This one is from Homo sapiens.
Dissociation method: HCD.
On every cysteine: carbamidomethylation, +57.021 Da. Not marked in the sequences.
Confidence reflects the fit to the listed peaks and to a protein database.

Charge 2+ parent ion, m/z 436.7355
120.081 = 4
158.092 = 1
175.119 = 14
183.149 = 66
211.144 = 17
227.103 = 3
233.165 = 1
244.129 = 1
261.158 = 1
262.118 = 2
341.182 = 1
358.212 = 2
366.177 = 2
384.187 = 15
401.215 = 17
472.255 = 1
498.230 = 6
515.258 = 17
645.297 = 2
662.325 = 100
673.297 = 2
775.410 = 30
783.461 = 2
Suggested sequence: PIFNPER
Estimated probability: 99%
Chemical formula: C40H61N11O11; Precursor mass error: +1.4 ppm; Explained intensity: 97%; Protein match: Mitochondrial genome maintenance exonuclease 1 (MGME1, Q9BQP7); Taxon: Homo sapiens; Measured neutral mass: 871.456 Da
What each peak is: y1 = 175.119, y3 = 401.215, y4 = 515.258, y5 = 662.325, y6 = 775.410, b2 = 211.144, b3 = 358.212, b4 = 472.255, y1-17 = 158.092, y3-17 = 384.187, y4-17 = 498.230, y5-17 = 645.297, a2 = 183.149, int PE = 227.103, int IF-28 = 233.165, int IF = 261.158, int FN = 262.118, F immonium = 120.081